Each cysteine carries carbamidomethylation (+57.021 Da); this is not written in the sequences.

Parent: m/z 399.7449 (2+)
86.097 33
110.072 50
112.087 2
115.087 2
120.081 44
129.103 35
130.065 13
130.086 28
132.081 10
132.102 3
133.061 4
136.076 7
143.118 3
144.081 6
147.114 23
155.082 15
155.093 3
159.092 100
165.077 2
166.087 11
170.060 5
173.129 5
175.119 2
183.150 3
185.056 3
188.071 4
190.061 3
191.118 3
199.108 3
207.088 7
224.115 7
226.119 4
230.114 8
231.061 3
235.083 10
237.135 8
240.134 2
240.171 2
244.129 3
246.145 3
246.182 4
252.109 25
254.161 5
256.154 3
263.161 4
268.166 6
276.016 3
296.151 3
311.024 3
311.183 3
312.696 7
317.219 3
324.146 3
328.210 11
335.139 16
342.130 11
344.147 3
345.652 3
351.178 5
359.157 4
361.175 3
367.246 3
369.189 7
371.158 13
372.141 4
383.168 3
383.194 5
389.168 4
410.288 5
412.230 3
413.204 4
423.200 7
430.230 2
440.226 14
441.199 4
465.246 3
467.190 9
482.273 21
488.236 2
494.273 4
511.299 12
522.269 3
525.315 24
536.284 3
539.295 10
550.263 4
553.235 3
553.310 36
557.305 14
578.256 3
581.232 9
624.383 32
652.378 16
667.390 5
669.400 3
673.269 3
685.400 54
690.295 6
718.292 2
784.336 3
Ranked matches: {"IPRDAVK": "99%"}
Modified residues: none; Chemical formula: C35H63N11O10; Precursor error: -0.9 ppm; Cleavages seen: 5 of 6; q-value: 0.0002; Species: Caenorhabditis elegans; Measured neutral mass: 797.475 Da; Cleavage: one end was not made by the enzyme; Order not shown by the fragments: P2-R3
Ions assigned: 147.114 = y1 | 246.182 = y2 | 317.219 = y3 | 685.400 = y6 | 367.246 = b3 | 482.273 = b4 | 553.310 = b5 | 652.378 = b6 | 129.103 = y1-H2O | 130.086 = y1-NH3 | 667.390 = y6-H2O | 465.246 = b4-NH3 | 536.284 = b5-NH3 | 183.150 = a2 | 525.315 = a5 | 624.383 = a6 | 369.189 = int(PRD) | 440.226 = int(PRDA) | 539.295 = int(PRDAV) | 86.097 = immonium L/I | 112.087 = immonium R-NH3

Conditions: The sample derives from Caenorhabditis elegans. Recorded for this sample: strain: syp-4::ha(ie29); gfp::cosa-1(meIs8); genotype: HA-tagged SYP-4, GFP-tagged COSA-1; material: meiotic nuclei from germline; time: young adult (48 hours after L1); medium: peptone-enriched nematode growth medium with E. coli OP50; treatment: bait: anti-HA antibody (SYP-4::HA); extract: anti-HA immunoprecipitation, in-gel digestion. Proteolysis was carried out with chymotrypsin.